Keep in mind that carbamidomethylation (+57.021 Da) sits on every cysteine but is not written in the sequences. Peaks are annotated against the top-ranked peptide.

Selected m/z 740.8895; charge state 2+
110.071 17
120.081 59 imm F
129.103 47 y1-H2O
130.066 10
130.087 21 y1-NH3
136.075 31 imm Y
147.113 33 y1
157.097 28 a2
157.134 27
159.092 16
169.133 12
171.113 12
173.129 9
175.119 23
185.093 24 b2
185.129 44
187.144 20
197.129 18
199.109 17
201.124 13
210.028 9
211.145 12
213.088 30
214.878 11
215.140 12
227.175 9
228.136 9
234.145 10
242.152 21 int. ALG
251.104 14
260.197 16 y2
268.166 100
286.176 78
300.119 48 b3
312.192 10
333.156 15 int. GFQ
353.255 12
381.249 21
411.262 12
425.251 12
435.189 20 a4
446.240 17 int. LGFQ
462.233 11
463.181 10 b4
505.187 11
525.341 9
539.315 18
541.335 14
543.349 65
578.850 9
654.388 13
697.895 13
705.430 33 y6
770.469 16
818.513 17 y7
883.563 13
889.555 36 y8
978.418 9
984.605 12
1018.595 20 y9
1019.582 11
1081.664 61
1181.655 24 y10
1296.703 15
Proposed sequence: SPDYEALGFQLIK
Est. probability: 0.99
Chemical formula: C69H105N15O21
Calculated monoisotopic mass: 1479.7609 Da
Mass error: +2.4 ppm
Matched intensity: 37%
Bond coverage: 8 of 12
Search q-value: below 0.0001
Observed mass: 1479.764 Da
Residues the ladder does not order: S1-P2, G8-L11

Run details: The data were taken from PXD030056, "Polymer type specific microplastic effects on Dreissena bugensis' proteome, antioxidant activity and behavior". Species sampled: Dreissena rostriformis bugensis. The sample: material: digestive gland. Proteins were proteolysed with trypsin. Acquisition instrument: Q Exactive HF-X.